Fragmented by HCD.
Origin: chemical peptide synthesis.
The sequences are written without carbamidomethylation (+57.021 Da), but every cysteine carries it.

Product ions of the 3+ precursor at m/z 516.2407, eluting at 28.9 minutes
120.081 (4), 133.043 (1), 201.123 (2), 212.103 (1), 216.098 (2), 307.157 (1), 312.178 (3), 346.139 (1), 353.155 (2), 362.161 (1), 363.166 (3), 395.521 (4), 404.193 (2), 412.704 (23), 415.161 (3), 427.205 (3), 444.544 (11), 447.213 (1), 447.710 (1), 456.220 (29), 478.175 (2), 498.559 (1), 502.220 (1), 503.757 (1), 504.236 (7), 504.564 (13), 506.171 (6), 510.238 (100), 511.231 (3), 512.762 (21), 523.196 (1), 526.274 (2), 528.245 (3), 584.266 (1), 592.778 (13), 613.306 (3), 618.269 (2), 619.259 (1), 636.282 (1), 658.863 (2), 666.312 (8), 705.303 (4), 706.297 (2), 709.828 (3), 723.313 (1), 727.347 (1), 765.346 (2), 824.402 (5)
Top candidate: QSFCLSPNSVDHR
Probability correct: 99%
Other candidates: n/a
Molecular formula: C64H99N21O22S; Calculated mass: 1545.6994 Da; Precursor mass error: +0.5 ppm; Explained intensity: 87%; Bond coverage: 11 of 12; Precursor neutral mass: 1545.700 Da; Order not fixed by the main ion series: H12-R13
Peak annotations:
Imm-F 120.081
Imm-C(cam) 133.043
internal-LS 201.123
internal-PN 212.103
b2 216.098
y5^2+ 307.157
y2 312.178
b3-NH3 346.139
b3 363.166
y10^3+ 395.521
y7-NH3^2+ 404.193
y7^2+ 412.704
y3 427.205
y11^3+ 444.544
y8-H2O^2+ 447.213
y8-NH3^2+ 447.710
y8^2+ 456.220
y9-H2O^2+ 503.757
b4-NH3 506.171
parent-H2O^3+ 510.238
y9^2+ 512.762
b4 523.196
y4 526.274
y10-NH3^2+ 584.266
y10^2+ 592.778
y5 613.306
b5-H2O 618.269
b5-NH3 619.259
b5 636.282
y11^2+ 666.312
b6-H2O 705.303
y12^2+ 709.828
b6 723.313
y6 727.347
y7 824.402